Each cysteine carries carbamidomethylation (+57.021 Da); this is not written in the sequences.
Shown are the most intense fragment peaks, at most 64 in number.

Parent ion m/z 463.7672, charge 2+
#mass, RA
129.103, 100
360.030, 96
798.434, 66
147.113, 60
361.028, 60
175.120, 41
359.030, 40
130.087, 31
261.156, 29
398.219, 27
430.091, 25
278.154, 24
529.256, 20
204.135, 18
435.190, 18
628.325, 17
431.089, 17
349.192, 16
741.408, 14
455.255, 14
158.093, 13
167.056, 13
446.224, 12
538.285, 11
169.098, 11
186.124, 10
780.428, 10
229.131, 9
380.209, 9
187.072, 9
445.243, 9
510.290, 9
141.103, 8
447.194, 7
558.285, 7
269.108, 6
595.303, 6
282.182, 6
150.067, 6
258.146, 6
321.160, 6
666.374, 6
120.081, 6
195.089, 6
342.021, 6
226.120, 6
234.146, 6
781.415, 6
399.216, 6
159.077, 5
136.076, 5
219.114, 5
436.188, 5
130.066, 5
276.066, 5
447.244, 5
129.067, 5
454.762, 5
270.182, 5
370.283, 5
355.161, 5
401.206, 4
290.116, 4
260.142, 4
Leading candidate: KGLVMHGGK
Reliability: 0.99
Alternatives: n/a
Mods: none; Chemical formula: C40H71N13O10S; Intensity explained: 42%; Observed mass: 925.520 Da
Peak identities: 147.113 = y1 +K, 204.135 = y2 +G, 261.156 = y3 +G, 398.219 = y4 +H, 529.256 = y5 +M, 628.325 = y6 +V, 741.408 = y7 +L, 798.434 = y8 +G, 186.124 = b2 +KG, 666.374 = b6, 129.103 = y1-H2O, 130.087 = y1-NH3, 169.098 = b2-NH3, 282.182 = b3-NH3, 454.762 = parent-H2O++, 455.255 = parent-NH3++, 270.182 = int. GLV

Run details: The biological material was derived from Arabidopsis thaliana. Sample details: strain: Col-0; genotype: wild type; material: seedlings (cotyledons); treatment: lincomycin; time: 6 days after sowing; extract: soluble protein fraction. The peptides come from proteins digested with trypsin. Instrument of acquisition: Q Exactive.